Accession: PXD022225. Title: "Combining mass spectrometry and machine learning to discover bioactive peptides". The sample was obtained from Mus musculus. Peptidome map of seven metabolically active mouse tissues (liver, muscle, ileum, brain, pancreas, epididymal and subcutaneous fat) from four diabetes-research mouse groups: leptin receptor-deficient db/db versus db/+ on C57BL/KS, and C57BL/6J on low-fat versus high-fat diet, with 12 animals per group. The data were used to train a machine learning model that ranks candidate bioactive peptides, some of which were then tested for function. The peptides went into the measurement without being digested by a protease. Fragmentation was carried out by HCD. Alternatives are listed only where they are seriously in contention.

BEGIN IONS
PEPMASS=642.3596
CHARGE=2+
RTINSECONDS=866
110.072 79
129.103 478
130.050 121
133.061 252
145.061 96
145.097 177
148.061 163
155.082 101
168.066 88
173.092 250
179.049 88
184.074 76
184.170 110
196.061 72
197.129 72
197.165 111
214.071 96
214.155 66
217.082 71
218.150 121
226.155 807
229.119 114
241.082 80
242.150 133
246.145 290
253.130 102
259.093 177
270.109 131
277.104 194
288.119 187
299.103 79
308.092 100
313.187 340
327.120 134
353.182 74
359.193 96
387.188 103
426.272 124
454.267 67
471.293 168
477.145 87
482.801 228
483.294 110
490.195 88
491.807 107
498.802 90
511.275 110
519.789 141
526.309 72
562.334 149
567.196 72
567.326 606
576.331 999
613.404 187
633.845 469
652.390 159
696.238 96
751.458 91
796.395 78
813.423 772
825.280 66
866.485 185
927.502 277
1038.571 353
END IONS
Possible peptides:
* ATDVVRGNPKLN - high
Backbone bonds with an ion: 6 of 11
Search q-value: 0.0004
From protein: Plastin-2 (Lcp1, Q61233)
Residues: 352-363
Neutral mass: 1282.705 Da
Fragment annotation:
- 133.061: y(1)
- 246.145: y(2)
- 471.293: y(4)
- 498.802: y(9)++
- 173.092: b(2)
- 288.119: b(3)
- 387.188: b(4)
- 813.423: b(8)
- 1038.571: b(10)
- 519.789: b(10)++
- 576.331: b(11)++
- 229.119: y(2)-NH3
- 454.267: y(4)-NH3
- 155.082: b(2)-H2O
- 270.109: b(3)-H2O
- 796.395: b(8)-NH3
- 511.275: b(10)-NH3++
- 567.326: b(11)-H2O++
- 145.097: a(2)
- 359.193: a(4)
- 633.845: precursor-NH3++
- 217.082: TD internal
- 226.155: PK internal